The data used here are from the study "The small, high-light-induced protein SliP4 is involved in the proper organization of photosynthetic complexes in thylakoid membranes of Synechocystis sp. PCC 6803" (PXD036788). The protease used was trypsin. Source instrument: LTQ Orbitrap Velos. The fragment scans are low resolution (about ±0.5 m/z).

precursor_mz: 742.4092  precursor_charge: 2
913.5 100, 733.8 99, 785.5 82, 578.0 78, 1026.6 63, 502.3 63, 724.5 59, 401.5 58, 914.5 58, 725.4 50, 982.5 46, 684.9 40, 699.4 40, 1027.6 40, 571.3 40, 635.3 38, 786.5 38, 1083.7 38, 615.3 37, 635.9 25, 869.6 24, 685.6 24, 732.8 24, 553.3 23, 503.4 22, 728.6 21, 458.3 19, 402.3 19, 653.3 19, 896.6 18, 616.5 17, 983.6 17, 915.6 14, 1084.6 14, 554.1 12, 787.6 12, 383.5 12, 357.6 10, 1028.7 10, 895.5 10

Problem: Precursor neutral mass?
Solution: Using (m/z − 1.00728) × 2, the mass is 1482.804 Da.

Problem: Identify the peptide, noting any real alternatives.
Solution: DVDKLQGLLTPER (very high, 99%)

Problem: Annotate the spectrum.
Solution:
| m/z | ion |
|---|---|
| 458.3 | b4 |
| 502.3 | y4 |
| 503.4 | y4 13C |
| 553.3 | b5-H2O |
| 571.3 | b5 |
| 578.0 | y10++ |
| 615.3 | y5 |
| 616.5 | y5 13C |
| 684.9 | y12++ |
| 699.4 | b6 |
| 728.6 | y6 |
| 733.8 | precursor-H2O++ |
| 785.5 | y7 |
| 786.5 | y7 13C |
| 869.6 | b8 |
| 895.5 | y8-H2O |
| 913.5 | y8 |
| 914.5 | y8 13C |
| 982.5 | b9 |
| 983.6 | b9 13C |
| 1026.6 | y9 |
| 1027.6 | y9 13C |
| 1083.7 | b10 |
| 1084.6 | b10 13C |

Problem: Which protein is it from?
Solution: NADH dehydrogenase subunit 4 (ndhD, Q55464), residues 354 to 366.

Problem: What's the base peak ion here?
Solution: Ion y8 is the peak at m/z 913.5: the last 8 residues (QGLLTPER), charge 1+.

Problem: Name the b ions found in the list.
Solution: b4, b5, b6, b8, b9 and b10.